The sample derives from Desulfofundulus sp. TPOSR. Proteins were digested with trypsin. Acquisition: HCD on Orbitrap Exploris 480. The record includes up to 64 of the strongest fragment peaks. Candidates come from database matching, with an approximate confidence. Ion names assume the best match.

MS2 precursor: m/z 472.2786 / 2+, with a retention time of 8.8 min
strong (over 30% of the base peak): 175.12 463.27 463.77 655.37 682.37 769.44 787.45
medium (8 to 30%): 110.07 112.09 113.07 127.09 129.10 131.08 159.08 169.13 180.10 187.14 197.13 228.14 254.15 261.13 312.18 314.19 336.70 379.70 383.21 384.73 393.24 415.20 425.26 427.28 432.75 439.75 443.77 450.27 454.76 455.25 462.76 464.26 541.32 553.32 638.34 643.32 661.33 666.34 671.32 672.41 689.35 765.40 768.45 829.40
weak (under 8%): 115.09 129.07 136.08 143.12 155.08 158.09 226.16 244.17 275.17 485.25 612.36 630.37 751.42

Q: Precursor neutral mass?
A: Result 942.543 Da; calc: (m/z − 1.00728) × 2.

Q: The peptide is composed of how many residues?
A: Its length is 8 residues.

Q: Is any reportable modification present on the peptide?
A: No modification to report.

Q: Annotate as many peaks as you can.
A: {"175.12": "y1 +R", "336.70": "y5^2", "393.24": "y6^2 +I", "443.77": "y7^2 +T", "159.08": "b2 +GT", "769.44": "b7", "158.09": "y1-NH3", "314.19": "y2-NH3", "427.28": "y3-NH3", "541.32": "y4-NH3", "655.37": "y5-NH3", "768.45": "y6-NH3", "384.73": "y6-NH3^2", "254.15": "b3-H2O", "751.42": "b7-H2O", "131.08": "a2", "244.17": "a3", "463.27": "precursor-H2O^2", "463.77": "precursor-NH3^2", "228.14": "IN internal", "112.09": "R-NH3 immonium"}

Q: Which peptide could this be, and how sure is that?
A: GTINNIRR, probable, 95%

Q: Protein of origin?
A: DUF2520 domain-containing protein (GFC01_13660, A0A6N7ITA1, Desulfofundulus thermobenzoicus), residues 215 to 222; the same sequence is also encoded elsewhere (other genes: 1).